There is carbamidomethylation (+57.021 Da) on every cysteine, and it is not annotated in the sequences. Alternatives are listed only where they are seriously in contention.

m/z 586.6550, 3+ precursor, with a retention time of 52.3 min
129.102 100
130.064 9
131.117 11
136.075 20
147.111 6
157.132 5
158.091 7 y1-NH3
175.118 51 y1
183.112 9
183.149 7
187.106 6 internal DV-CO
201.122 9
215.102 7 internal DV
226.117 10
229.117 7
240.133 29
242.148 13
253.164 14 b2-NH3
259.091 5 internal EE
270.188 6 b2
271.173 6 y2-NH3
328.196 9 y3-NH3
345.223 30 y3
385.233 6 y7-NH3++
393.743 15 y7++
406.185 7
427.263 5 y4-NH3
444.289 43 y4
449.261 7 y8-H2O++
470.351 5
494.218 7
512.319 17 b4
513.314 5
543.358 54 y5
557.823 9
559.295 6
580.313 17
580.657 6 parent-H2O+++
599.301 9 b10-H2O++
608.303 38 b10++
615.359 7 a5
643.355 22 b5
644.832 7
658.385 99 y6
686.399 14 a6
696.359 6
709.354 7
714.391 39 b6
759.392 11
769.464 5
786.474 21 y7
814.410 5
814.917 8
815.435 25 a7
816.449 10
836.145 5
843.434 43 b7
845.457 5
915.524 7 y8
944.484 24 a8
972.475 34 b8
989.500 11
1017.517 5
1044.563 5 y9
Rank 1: IRELMAEEKDVVGLR
Certainty: confident
Modified residues: none | Matched intensity: 65% | Bonds covered: 11 of 14 | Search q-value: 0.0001 | Source protein: Iron-sulfur cluster insertion protein ErpA 2 (erpA, A0A0K2GHP6) | Position in protein: 12-26 | Measured neutral mass: 1756.943 Da

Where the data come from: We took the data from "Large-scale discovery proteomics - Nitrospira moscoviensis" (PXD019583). The specimen is from Nitrospira moscoviensis. Enzyme: trypsin. For these measurements the instrument was Q Exactive.